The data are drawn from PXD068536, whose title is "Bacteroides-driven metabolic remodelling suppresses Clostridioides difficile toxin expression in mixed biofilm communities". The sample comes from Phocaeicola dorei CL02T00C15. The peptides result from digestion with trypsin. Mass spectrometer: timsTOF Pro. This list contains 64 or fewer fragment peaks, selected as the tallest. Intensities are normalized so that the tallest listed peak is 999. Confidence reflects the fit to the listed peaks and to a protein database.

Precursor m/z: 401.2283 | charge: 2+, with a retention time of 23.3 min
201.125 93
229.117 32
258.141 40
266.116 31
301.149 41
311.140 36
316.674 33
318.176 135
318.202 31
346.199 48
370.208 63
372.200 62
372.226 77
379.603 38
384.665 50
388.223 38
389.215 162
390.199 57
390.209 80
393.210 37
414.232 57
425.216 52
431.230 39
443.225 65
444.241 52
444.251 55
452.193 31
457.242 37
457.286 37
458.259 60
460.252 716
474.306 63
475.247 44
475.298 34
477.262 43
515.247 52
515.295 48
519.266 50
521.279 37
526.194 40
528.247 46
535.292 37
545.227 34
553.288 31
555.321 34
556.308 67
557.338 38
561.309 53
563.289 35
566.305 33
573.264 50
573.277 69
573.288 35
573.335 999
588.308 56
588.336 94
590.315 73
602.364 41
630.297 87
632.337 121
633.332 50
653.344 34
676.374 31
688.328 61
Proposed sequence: DIIAANGK
Confidence in the match: 0.99
Monoisotopic mass: 800.4392 Da
Error: +3.5 ppm
Intensity explained: 47%
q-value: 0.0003
Labelled peaks: 201.125 (a2), 229.117 (b2), 301.149 (y3-NH3), 318.176 (y3), 370.208 (IAAN internal), 389.215 (y4), 443.225 (y5-NH3), 460.252 (y5), 556.308 (y6-NH3), 573.335 (y6)